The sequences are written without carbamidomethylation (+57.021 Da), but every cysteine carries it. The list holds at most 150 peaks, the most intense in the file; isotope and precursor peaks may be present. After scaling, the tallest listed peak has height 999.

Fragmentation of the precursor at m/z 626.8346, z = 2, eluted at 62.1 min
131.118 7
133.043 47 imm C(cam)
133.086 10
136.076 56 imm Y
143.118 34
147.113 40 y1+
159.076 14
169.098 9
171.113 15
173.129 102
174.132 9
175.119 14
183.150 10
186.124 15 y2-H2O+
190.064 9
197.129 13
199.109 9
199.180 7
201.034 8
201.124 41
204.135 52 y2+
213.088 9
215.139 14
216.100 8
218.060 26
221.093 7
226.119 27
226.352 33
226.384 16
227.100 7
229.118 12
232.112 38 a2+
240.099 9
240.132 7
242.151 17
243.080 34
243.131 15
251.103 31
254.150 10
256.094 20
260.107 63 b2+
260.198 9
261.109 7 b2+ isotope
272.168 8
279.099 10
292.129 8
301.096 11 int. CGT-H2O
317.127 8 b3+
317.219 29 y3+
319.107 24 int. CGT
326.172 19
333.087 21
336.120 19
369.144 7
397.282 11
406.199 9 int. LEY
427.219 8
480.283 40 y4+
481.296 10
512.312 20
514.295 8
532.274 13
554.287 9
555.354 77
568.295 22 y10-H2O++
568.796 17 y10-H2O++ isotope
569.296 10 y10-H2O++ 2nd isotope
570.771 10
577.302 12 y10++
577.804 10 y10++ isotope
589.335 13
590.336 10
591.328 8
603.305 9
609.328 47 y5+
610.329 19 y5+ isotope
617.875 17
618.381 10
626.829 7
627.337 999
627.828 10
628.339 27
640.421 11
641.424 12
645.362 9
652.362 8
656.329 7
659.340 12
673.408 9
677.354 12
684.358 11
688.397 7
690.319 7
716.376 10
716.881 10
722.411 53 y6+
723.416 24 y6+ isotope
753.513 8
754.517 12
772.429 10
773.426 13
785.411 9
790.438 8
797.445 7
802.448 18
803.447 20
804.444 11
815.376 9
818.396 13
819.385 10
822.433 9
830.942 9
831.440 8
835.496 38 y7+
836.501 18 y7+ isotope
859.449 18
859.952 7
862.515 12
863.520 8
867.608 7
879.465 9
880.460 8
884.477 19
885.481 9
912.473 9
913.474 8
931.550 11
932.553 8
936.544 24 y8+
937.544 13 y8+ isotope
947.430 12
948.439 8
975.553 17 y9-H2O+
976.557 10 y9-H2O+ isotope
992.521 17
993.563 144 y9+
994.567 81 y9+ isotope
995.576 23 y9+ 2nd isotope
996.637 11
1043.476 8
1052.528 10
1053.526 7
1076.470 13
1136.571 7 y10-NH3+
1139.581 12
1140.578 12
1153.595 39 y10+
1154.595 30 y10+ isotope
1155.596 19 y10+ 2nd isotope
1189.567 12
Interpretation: VCGTLLEYLGK
Posterior probability: 0.99
Elemental formula: C56H93N13O17S; Error: +1.1 ppm; Explained intensity: 31%; Cleavages seen: 10 of 10; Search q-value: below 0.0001; Organism: Homo sapiens; Observed mass: 1251.655 Da; Order not shown by the fragments: none

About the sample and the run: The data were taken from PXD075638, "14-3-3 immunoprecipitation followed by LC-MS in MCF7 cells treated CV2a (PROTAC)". Source organism: Homo sapiens. Pan-14-3-3 antibody immunoprecipitation from 1 mg lysate on protein A/G magnetic beads, on-bead trypsin digestion, C18 desalting; nanoLC C18 50 cm, 68 min gradient, Orbitrap Exploris 480, DDA HCD positive mode. Experimental condition: strain: MCF7; material: cells; extract: pan-14-3-3 immunoprecipitation. The peptides come from proteins digested with trypsin. Spectra were acquired by HCD fragmentation; the instrument was Orbitrap Exploris 480.